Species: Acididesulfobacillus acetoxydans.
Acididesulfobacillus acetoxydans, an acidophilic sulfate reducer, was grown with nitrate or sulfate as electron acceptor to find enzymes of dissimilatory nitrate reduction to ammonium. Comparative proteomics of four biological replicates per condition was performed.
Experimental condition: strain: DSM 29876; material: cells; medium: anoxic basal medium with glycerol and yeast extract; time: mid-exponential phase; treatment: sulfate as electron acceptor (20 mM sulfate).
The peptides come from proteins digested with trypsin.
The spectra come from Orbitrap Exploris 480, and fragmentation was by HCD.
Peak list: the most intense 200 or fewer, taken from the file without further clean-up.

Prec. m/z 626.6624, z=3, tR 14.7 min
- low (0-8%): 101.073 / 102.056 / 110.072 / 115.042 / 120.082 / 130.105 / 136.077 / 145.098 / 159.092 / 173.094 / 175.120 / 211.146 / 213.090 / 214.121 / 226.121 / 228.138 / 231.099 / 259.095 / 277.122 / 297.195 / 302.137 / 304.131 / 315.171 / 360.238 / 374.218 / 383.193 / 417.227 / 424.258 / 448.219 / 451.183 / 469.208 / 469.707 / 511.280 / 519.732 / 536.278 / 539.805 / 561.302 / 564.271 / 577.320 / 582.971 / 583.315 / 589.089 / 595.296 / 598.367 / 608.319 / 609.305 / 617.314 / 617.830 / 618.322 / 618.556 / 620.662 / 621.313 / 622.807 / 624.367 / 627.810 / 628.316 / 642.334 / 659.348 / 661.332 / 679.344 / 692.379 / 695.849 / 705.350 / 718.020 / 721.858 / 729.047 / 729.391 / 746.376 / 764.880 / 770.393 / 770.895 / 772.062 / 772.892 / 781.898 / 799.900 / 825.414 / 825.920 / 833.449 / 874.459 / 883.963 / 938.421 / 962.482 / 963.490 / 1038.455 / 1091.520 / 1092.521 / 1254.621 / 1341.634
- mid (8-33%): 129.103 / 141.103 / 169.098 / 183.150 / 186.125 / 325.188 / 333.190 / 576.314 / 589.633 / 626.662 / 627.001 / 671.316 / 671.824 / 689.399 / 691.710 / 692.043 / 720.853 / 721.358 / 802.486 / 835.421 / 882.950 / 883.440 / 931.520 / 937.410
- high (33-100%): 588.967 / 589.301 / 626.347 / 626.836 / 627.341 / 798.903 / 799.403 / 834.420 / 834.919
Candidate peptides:
- LPAGVVSYEEKEKDASR (99%)
Modifications: none | Molecular formula: C81H132N22O29 | Theoretical neutral mass: 1876.9531 Da | Cleavages seen: 15 of 16 | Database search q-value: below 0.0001 | Protein: MttA/Hcf106 family (DEACI_2413, A0A8S0Y377) | Taxon: Acididesulfobacillus acetoxydans | Residues the ladder does not order: A15-S16
Peaks accounted for: y1 175.12, y3 333.19, y4 448.22, y5 576.31, y6 705.35, y7 833.45, y7^2+ 417.23, y8 962.48, y9 1091.52, y10 1254.62, y11 1341.63, y11^2+ 671.32, y12^2+ 720.85, y13^2+ 770.39, y14^2+ 798.90, y15^2+ 834.42, y16^2+ 882.95, y16^3+ 588.97, b2 211.15, b7 624.37, y15-H2O^2+ 825.41, b14-NH3^2+ 764.88, a2 183.15, prec-H2O^3+ 620.66, prec^3+ 626.66, internal-PAG 226.12, internal-AGV 228.14, internal-KDA 315.17, internal-PAGV 325.19, internal-PAGVV 424.26, Imm-E 102.06, Imm-Y 136.08, y5 isotope 577.32, y16^3+ isotope 589.30, y16^3+ 2nd isotope 589.63, prec^3+ isotope 627.00, prec^3+ 2nd isotope 627.34, y11^2+ isotope 671.82, y12^2+ isotope 721.36, y12^2+ 2nd isotope 721.86, y13^2+ isotope 770.90, y14^2+ isotope 799.40, y14^2+ 2nd isotope 799.90, y15-H2O^2+ isotope 825.92, y15^2+ isotope 834.92, y15^2+ 2nd isotope 835.42, y8 isotope 963.49, y9 isotope 1092.52